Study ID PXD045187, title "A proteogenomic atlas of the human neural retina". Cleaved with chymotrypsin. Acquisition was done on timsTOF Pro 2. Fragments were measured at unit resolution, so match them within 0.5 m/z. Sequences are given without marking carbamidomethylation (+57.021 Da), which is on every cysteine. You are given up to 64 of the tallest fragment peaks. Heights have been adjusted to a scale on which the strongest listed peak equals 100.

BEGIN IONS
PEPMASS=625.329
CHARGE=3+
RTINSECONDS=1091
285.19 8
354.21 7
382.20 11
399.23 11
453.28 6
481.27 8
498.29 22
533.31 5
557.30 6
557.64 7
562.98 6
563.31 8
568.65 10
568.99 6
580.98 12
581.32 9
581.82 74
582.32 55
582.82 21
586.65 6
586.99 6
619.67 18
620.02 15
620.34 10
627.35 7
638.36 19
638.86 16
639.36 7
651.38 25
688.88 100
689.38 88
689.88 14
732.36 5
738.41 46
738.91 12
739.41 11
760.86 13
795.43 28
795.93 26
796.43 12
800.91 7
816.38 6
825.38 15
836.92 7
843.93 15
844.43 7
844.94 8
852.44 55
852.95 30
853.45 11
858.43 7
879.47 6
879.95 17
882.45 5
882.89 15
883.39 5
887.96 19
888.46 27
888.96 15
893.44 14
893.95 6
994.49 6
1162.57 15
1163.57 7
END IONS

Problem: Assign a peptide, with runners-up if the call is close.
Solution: VANNVTLPAGEQRKDVY (99%)

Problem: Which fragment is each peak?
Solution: 285.19: b3; 382.20: b4-NH3; 399.23: b4; 481.27: b5-NH3; 498.29: b5; 533.31: y9++; 581.32: b6-H2O; 581.82: y10++; 619.67: prec-H2O+++; 638.36: y11++; 688.88: y12++; 738.41: y13++; 795.43: y14++; 852.44: y15++; 887.96: y16++; 994.49: y8; 1162.57: y10; 1163.57: y10 iso1

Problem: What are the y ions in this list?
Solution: y8, y9, y10, y11, y12, y13, y14, y15 and y16.

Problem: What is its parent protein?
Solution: Lamina-associated polypeptide 2, isoform alpha (TMPO, P42166), residues 21 to 37.